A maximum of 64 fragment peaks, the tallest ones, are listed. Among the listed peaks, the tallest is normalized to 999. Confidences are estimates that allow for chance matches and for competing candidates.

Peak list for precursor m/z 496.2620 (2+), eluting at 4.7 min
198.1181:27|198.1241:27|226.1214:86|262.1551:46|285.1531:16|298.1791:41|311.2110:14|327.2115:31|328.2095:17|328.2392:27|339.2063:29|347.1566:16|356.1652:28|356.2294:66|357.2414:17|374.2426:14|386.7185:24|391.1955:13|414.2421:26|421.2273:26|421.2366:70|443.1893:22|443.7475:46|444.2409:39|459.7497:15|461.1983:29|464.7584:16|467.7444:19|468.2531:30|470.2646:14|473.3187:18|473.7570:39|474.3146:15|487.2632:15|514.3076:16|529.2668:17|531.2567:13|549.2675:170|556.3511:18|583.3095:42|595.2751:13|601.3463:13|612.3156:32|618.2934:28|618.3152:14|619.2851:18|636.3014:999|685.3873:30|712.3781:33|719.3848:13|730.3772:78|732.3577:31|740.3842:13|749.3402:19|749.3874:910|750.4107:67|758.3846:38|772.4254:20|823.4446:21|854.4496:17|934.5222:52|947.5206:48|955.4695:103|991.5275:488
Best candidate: (cam)-GKISASESR
How sure: tentative
Lower-ranked matches: GK(cam)ISASESR (speculative)
The peaks do not settle the modification site.
Observed mass: 990.509 Da
Peak labels under the best match:
198.1181:27 "?"|198.1241:27 "?"|226.1214:86 "b_2-NH3"|262.1551:46 "y_2"|285.1531:16 "?"|298.1791:41 "?"|311.2110:14 "?"|327.2115:31 "?"|328.2095:17 "?"|328.2392:27 "a_3"|339.2063:29 "b_3-NH3"|347.1566:16 "?"|356.1652:28 "?"|356.2294:66 "b_3"|357.2414:17 "?"|374.2426:14 "?"|386.7185:24 "?"|391.1955:13 "y_3"|414.2421:26 "?"|421.2273:26 "?"|421.2366:70 "?"|443.1893:22 "?"|443.7475:46 "?"|444.2409:39 "?"|459.7497:15 "?"|461.1983:29 "y_4-NH3"|464.7584:16 "?"|467.7444:19 "?"|468.2531:30 "?"|470.2646:14 "?"|473.3187:18 "?"|473.7570:39 "?"|474.3146:15 "?"|487.2632:15 "parent-H2O++"|514.3076:16 "b_5"|529.2668:17 "?"|531.2567:13 "y_5-H2O"|549.2675:170 "y_5"|556.3511:18 "?"|583.3095:42 "b_6-H2O"|595.2751:13 "?"|601.3463:13 "b_6"|612.3156:32 "?"|618.2934:28 "y_6-H2O"|618.3152:14 "?"|619.2851:18 "y_6-NH3"|636.3014:999 "y_6"|685.3873:30 "?"|712.3781:33 "b_7-H2O"|719.3848:13 "?"|730.3772:78 "b_7"|732.3577:31 "y_7-NH3"|740.3842:13 "?"|749.3402:19 "?"|749.3874:910 "y_7"|750.4107:67 "?"|758.3846:38 "?"|772.4254:20 "?"|823.4446:21 "?"|854.4496:17 "?"|934.5222:52 "?"|947.5206:48 "?"|955.4695:103 "?"|991.5275:488 "parent"

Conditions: In terms of species, the sample is from Arabidopsis thaliana. Sample conditions: material: seedlings; time: 10 days; extract: anti-GFP immunoprecipitation. Proteins were cut into peptides with trypsin. MS/MS on timsTOF Pro, fragmentation by CID.